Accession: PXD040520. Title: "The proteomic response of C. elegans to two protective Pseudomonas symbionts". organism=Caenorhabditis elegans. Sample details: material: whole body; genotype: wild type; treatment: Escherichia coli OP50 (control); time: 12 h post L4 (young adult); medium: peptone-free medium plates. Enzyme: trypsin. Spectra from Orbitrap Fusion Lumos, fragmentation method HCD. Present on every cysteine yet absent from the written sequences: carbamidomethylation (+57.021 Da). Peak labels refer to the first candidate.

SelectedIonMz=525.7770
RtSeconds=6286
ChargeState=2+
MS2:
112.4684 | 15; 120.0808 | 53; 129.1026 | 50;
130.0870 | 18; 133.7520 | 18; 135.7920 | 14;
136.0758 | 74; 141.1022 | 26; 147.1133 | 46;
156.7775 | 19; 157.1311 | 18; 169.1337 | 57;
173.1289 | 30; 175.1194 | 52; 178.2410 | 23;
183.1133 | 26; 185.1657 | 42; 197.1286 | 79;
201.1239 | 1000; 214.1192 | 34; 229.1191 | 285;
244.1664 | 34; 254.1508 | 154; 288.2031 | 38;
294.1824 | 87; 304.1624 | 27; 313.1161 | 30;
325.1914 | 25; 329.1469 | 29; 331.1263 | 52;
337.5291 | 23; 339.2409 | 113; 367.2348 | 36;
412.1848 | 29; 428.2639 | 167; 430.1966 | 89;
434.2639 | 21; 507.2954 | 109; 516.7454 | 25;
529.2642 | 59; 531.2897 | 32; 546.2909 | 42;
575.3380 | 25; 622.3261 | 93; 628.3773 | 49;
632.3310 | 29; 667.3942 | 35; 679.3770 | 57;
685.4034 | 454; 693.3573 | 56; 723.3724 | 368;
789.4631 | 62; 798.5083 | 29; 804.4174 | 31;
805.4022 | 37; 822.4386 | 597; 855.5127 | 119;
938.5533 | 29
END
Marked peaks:
m/z 147.1133: y1
m/z 294.1824: y2
m/z 507.2954: y4
m/z 254.1508: y4^2
m/z 622.3261: y5
m/z 723.3724: y6
m/z 822.4386: y7
m/z 229.1191: b2
m/z 129.1026: y1-H2O
m/z 130.0870: y1-NH3
m/z 201.1239: a2
m/z 214.1192: int. NV
m/z 313.1161: int. TDN-H2O
m/z 329.1469: int. DNV
m/z 331.1263: int. TDN
m/z 430.1966: int. VTDN
m/z 120.0808: immonium F
Putative IDs:
- DIVTDNVFK, probability 99%
Formula: C47H75N11O16
Calculated mass: 1049.5393 Da
Share of listed intensity explained: 59%
Bonds covered: 6 of 8
Residues whose order the peaks leave open: D1-I2, N6-V7